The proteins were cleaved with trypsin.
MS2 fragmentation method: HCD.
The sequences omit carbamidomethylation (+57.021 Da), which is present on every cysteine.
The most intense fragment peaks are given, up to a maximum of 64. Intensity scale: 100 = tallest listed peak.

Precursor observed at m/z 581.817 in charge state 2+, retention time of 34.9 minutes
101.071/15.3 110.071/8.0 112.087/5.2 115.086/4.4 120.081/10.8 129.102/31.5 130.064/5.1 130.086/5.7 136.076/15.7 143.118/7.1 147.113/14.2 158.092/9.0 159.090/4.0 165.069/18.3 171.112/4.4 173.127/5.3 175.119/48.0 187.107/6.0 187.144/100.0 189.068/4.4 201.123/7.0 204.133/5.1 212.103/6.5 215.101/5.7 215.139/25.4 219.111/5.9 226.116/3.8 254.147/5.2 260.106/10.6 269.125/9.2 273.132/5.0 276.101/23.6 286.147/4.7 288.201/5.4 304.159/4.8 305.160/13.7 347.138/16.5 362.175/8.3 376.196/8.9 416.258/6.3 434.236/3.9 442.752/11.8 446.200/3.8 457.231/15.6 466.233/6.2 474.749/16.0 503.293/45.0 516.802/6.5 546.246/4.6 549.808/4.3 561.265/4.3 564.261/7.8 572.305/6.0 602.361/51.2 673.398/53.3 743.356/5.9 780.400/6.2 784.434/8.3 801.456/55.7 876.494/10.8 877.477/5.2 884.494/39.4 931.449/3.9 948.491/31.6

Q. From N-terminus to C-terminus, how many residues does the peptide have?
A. Residue count: 10.

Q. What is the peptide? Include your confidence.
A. TIM(ox)QAVSQIR, confident

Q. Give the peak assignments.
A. 101.071 imm. Q, 112.087 imm. R-NH3, 143.118 AV-CO internal, 158.092 y1-NH3, 171.112 AV internal, 175.119 y1, 187.107 VS internal, 187.144 a2, 215.139 b2, 276.101 M(ox)Q internal, 288.201 y2, 347.138 M(ox)QA internal, 362.175 b3, 416.258 y3, 442.752 y8-CH4SO^2+, 466.233 y8-NH3^2+, 474.749 y8^2+, 503.293 y4, 561.265 b5, 602.361 y5, 673.398 y6, 784.434 y7-NH3, 801.456 y7, 884.494 y8-CH4SO, 948.491 y8

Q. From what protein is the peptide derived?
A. Tektin-4 (TEKT4, Q8WW24), residues 181 to 190.

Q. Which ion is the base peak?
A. The signal at m/z 187.144 corresponds to a2, namely the first 2 residues (TI), charge 1+, minus CO.

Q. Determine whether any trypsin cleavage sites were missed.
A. No, none.